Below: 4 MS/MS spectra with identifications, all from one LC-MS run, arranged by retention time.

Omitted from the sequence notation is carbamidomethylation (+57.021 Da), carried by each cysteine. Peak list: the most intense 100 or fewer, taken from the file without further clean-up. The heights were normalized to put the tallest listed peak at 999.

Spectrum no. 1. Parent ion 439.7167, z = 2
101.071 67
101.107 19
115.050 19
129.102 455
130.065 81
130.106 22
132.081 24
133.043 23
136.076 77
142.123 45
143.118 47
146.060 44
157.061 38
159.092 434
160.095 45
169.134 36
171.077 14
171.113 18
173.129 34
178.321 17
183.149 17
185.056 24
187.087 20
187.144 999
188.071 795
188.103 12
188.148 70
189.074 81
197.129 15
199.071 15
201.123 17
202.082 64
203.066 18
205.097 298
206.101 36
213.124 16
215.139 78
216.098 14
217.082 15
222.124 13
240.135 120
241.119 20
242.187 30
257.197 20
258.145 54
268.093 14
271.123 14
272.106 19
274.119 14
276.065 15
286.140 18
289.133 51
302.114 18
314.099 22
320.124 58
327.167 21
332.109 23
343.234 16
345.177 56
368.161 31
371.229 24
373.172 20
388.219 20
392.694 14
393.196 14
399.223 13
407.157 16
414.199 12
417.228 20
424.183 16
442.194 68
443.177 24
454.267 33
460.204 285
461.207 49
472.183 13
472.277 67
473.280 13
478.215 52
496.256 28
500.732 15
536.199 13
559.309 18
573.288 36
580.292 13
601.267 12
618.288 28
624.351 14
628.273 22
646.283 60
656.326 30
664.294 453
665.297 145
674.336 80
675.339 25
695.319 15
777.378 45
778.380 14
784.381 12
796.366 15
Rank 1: TIKESDW (99%)
Modifications: none | Monoisotopic mass: 877.4181 Da
Labelled peaks: 101.107 = K immonium; 159.092 = W immonium; 160.095 = W immonium 13C; 185.056 = int(SD-18); 187.087 = y1-18; 187.144 = a2; 188.148 = a2 13C; 197.129 = b2-18; 199.071 = int(ES-18); 203.066 = int(SD); 205.097 = y1; 206.101 = y1 13C; 215.139 = b2; 217.082 = int(ES); 240.135 = int(KE-18); 242.187 = int(IK); 258.145 = int(KE); 302.114 = y2-18; 314.099 = int(ESD-18); 320.124 = y2; 327.167 = int(KES-18); 332.109 = int(ESD); 343.234 = b3; 345.177 = int(KES); 371.229 = int(IKE); 407.157 = y3; 454.267 = b4-18; 460.204 = int(KESD); 461.207 = int(KESD) 13C; 472.277 = b4; 473.280 = b4 13C; 536.199 = y4; 559.309 = b5; 646.283 = y5-18; 656.326 = b6-18; 664.294 = y5; 665.297 = y5 13C; 674.336 = b6; 675.339 = b6 13C; 777.378 = y6; 778.380 = y6 13C

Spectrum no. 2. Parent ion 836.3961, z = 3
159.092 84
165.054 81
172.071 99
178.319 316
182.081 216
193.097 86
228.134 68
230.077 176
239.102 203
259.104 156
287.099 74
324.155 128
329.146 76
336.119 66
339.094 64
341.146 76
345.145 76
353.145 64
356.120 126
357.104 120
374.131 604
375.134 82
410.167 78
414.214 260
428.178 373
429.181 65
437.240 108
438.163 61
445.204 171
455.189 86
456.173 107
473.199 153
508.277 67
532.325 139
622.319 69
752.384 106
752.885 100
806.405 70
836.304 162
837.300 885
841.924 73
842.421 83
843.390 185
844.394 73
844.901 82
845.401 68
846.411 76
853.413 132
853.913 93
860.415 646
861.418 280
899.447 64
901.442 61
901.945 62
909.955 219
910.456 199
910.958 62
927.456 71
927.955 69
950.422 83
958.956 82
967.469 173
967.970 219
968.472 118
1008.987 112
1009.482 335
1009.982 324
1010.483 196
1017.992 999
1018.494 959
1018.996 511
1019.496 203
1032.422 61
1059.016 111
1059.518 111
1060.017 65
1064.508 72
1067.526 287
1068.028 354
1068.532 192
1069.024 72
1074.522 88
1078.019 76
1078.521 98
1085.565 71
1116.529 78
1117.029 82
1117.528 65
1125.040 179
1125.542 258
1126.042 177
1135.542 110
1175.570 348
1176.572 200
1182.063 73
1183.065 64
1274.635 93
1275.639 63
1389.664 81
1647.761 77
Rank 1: SGNDVTDISDDRFPKPPEIANGY (99%)
Modifications: none | Monoisotopic mass: 2506.1612 Da | Species: Homo sapiens
Labelled peaks: 172.071 = int(GN); 182.081 = y1; 230.077 = int(ND); 239.102 = y2; 259.104 = b3; 287.099 = int(GND); 324.155 = int(PPE); 329.146 = int(NDV); 336.119 = y3-17; 353.145 = y3; 356.120 = b4-18; 357.104 = b4-17; 374.131 = b4; 375.134 = b4 13C; 437.240 = int(PPEI); 445.204 = a5; 455.189 = b5-18; 456.173 = b5-17; 473.199 = b5; 508.277 = int(PPEIA); 622.319 = int(PPEIAN); 752.384 = y13(2+); 752.885 = y13(2+) 13C; 843.390 = y8-17; 844.394 = y8-17 13C; 845.401 = y8-17 13C2; 853.413 = y15(2+); 853.913 = y15(2+) 13C; 860.415 = y8; 861.418 = y8 13C; 901.442 = y16-17(2+); 901.945 = y16-17(2+) 13C; 909.955 = y16(2+); 910.456 = y16(2+) 13C; 910.958 = y16(2+) 13C2; 958.956 = y17-17(2+); 967.469 = y17(2+); 967.970 = y17(2+) 13C; 968.472 = y17(2+) 13C2; 1008.987 = y18-18(2+); 1009.482 = y18-17(2+); 1009.982 = y18-17(2+) 13C; 1010.483 = y18-17(2+) 13C2; 1017.992 = y18(2+); 1018.494 = y18(2+) 13C; 1018.996 = y18(2+) 13C2; 1019.496 = y18(2+) 13C3; 1059.016 = y19-17(2+); 1059.518 = y19-17(2+) 13C; 1060.017 = y19-17(2+) 13C2; 1067.526 = y19(2+); 1068.028 = y19(2+) 13C; 1068.532 = y19(2+) 13C2; 1078.019 = b20(2+); 1078.521 = b20(2+) 13C; 1085.565 = y10; 1116.529 = y20-17(2+); 1117.029 = y20-17(2+) 13C; 1117.528 = y20-17(2+) 13C2; 1125.040 = y20(2+); 1125.542 = y20(2+) 13C; 1126.042 = y20(2+) 13C2; 1182.063 = y21(2+); 1647.761 = b15

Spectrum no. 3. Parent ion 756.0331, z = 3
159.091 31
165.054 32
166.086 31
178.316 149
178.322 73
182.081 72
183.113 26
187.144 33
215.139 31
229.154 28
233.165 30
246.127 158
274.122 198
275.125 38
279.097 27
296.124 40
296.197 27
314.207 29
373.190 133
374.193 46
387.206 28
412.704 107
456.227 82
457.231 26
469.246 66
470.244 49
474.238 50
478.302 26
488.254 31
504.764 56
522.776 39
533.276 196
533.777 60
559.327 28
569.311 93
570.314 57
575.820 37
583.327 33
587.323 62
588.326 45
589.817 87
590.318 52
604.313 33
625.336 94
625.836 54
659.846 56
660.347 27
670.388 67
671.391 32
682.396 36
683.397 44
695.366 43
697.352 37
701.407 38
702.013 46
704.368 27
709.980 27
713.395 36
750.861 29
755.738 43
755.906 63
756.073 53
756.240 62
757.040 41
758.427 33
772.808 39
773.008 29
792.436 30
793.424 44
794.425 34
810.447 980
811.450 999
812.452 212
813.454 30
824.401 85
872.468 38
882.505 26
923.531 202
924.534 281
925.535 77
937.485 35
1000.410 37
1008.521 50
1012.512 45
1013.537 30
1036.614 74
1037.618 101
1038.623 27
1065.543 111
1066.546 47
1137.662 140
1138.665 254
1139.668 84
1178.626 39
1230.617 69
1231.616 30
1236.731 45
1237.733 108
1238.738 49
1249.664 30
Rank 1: SHRLNTDIAGLASAIDM(+15.99)STNY (90%)
Modifications: oxidation on M17 | Monoisotopic mass: 2265.0696 Da | Species: Homo sapiens
Labelled peaks: 182.081 = y1; 279.097 = y2-17; 296.124 = y2; 412.704 = b7(2+); 469.246 = b8(2+); 504.764 = b9(2+); 533.276 = b10(2+); 533.777 = b10(2+) 13C; 589.817 = b11(2+); 590.318 = b11(2+) 13C; 625.336 = b12(2+); 625.836 = b12(2+) 13C; 659.846 = b13-18(2+); 660.347 = b13-18(2+) 13C; 695.366 = b14-18(2+); 704.368 = b14(2+); 824.401 = b7; 937.485 = b8; 1008.521 = b9; 1065.543 = b10; 1066.546 = b10 13C; 1178.626 = b11; 1249.664 = b12

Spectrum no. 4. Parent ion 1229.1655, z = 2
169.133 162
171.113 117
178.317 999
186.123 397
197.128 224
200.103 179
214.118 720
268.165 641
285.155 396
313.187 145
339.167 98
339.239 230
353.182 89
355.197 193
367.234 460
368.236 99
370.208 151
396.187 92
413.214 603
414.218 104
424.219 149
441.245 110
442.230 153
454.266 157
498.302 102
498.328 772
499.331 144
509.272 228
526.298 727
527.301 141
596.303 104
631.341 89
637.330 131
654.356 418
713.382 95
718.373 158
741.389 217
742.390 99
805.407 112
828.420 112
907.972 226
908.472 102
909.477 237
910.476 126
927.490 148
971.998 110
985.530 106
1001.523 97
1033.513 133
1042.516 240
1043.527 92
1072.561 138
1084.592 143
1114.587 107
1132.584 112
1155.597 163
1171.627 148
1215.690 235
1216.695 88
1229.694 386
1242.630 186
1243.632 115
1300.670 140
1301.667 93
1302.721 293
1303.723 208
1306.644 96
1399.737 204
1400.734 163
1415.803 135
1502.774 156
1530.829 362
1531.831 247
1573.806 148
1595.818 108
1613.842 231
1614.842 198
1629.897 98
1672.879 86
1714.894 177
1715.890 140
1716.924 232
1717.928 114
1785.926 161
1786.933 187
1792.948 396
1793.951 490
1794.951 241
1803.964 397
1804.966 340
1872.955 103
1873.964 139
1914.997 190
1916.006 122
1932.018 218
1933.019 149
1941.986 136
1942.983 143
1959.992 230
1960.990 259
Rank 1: NVAQLQSSVDLSGSKVTASSPVAVL (99%)
Modifications: none | Monoisotopic mass: 2456.3122 Da | Species: Homo sapiens
Labelled peaks: 169.133 = int(PV-28); 171.113 = int(VA); 186.123 = a2; 197.128 = int(PV); 200.103 = int(AQ); 214.118 = b2; 268.165 = int(PVA); 285.155 = b3; 313.187 = int(AQL); 355.197 = int(SPVA); 367.234 = int(PVAV); 368.236 = int(PVAV) 13C; 370.208 = int(QLQ); 396.187 = b4-17; 413.214 = b4; 414.218 = b4 13C; 441.245 = int(AQLQ); 498.302 = a5; 498.328 = y5; 499.331 = y5 13C; 509.272 = b5-17; 526.298 = b5; 527.301 = b5 13C; 637.330 = b6-17; 654.356 = b6; 741.389 = b7; 742.390 = b7 13C; 828.420 = b8; 909.477 = b9-18; 910.476 = b9-18 13C; 927.490 = b9; 971.998 = b20-17(2+); 1042.516 = b10; 1043.527 = b10 13C; 1155.597 = b11; 1215.690 = y13; 1216.695 = y13 13C; 1242.630 = b12; 1243.632 = b12 13C; 1302.721 = y14; 1303.723 = y14 13C; 1415.803 = y15; 1530.829 = y16; 1531.831 = y16 13C; 1595.818 = b16-18; 1613.842 = b16; 1614.842 = b16 13C; 1629.897 = y17; 1714.894 = b17; 1715.890 = b17 13C; 1716.924 = y18; 1717.928 = y18 13C; 1785.926 = b18; 1786.933 = b18 13C; 1803.964 = y19; 1804.966 = y19 13C; 1872.955 = b19; 1873.964 = b19 13C; 1914.997 = y20-17; 1916.006 = y20-17 13C; 1932.018 = y20; 1933.019 = y20 13C; 1941.986 = b20-18; 1942.983 = b20-18 13C; 1959.992 = b20; 1960.990 = b20 13C

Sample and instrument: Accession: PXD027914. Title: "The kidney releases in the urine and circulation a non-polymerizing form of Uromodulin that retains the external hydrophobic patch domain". The specimen is from Homo sapiens. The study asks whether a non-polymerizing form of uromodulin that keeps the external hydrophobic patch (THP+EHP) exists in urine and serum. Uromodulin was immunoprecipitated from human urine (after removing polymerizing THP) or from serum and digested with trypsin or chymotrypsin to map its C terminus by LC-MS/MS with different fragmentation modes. The digest was prepared with chymotrypsin. Fragmentation was carried out by HCD.